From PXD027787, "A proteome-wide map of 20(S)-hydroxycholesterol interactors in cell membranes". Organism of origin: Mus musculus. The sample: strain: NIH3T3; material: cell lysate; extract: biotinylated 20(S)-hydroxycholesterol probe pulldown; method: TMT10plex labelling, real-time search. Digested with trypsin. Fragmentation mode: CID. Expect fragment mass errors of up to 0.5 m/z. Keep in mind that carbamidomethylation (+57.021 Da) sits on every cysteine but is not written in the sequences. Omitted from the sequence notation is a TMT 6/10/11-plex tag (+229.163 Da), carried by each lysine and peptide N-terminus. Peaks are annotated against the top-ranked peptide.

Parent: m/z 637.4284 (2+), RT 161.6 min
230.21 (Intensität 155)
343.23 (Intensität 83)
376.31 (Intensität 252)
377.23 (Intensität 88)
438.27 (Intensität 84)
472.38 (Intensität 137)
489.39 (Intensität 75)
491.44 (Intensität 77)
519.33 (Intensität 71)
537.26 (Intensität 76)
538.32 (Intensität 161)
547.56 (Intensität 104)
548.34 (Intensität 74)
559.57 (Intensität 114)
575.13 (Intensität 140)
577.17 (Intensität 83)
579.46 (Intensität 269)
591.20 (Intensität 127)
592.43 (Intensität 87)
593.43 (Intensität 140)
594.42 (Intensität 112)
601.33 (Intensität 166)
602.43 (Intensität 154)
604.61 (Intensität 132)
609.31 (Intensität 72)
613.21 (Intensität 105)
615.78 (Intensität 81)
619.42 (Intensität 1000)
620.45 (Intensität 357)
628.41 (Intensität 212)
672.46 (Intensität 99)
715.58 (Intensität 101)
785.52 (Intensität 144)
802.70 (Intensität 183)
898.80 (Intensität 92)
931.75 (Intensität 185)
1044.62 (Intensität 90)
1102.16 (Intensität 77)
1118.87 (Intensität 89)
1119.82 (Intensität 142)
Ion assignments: y1 +K 376.31; y2 +L 489.39; y4 +LI 715.58; y5 +S 802.70; y6 +E 931.75; b1 +L 343.23; b2 +E 472.38; b3 +S 559.57; b4 +L 672.46; b5 +I 785.52; b6 +L 898.80; precursor-H2O^2 628.41; y1 13C 377.23
Proposed sequence: LESLILK [confident]
Mods: only the fixed ones | Chemical formula: C54[13C]8H110N10[15N]2O15 | Calculated monoisotopic mass: 1272.8423 Da | Matched intensity: 29% | Bond coverage: 6 of 6 | Measured neutral mass: 1272.842 Da | Order not fixed by the main ion series: none